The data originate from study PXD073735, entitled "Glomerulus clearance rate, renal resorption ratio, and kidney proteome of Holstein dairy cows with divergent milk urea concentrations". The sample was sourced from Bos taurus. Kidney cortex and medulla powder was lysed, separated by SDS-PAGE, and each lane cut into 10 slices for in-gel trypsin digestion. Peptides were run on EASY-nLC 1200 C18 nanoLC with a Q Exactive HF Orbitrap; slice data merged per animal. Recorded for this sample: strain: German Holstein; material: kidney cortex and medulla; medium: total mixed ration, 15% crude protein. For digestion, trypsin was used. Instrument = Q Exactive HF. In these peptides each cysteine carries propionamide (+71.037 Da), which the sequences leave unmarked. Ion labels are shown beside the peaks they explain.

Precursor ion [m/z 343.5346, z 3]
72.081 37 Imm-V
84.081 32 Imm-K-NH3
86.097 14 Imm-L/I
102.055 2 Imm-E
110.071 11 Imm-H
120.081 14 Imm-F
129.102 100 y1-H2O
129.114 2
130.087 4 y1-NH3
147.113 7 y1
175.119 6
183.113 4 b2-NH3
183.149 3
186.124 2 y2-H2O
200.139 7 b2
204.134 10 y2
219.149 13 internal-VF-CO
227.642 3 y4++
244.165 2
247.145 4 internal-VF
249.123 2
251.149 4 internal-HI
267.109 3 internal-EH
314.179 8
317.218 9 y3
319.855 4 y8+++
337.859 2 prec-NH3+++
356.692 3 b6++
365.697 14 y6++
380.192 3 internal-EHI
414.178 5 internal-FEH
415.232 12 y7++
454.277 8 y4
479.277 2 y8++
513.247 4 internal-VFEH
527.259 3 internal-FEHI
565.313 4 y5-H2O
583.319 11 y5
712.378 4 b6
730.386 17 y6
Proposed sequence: AKVFEHIGK (99%)
Monoisotopic mass: 1027.5815 Da; Mass error: +0.5 ppm; Share of listed intensity explained: 94%; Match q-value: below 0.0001